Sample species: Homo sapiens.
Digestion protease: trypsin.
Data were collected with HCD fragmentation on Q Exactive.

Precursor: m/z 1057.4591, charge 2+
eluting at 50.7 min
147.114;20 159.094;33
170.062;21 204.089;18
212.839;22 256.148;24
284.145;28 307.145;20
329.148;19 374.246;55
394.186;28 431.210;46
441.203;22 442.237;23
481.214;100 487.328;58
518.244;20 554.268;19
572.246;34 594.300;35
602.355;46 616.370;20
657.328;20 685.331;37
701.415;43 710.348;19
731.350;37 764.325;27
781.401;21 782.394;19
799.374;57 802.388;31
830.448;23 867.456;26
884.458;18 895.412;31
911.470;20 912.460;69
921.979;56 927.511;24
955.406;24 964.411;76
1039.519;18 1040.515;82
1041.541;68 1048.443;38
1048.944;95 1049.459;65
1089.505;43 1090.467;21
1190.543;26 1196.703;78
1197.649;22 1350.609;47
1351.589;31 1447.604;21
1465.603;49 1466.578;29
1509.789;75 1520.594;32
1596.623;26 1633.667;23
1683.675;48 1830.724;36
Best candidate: WPFSMDC[Carbamidomethyl]TGTEAHISSC[Carbamidomethyl]K
Posterior probability: 0.99
Mods: carbamidomethylation on C7 and carbamidomethylation on C17 | Molecular formula: C89H132N24O30S3 | Error: +15.8 ppm | Bond coverage: 13 of 17 | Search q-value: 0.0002 | Source protein: Lysyl oxidase homolog 2 (LOXL2, Q9Y4K0) | Protein positions: 259-276 | Peptide ends: one end was not made by the enzyme
Explained peaks: 147.114 is y1, 159.094 is Imm-W, 256.148 is a2, 284.145 is b2, 307.145 is y2, 431.210 is b3, 481.214 is y4, 518.244 is b4, 594.300 is y5, 731.350 is y6, 802.388 is y7, 955.406 is y17-H2O^2+, 964.411 is y17^2+, 1048.443 is precursor-H2O^2+, 1048.944 is precursor-NH3^2+, 1089.505 is y10, 1190.543 is y11, 1447.604 is y13-H2O, 1465.603 is y13, 1520.594 is b13, 1596.623 is y14, 1633.667 is b14, 1683.675 is y15, 1830.724 is y16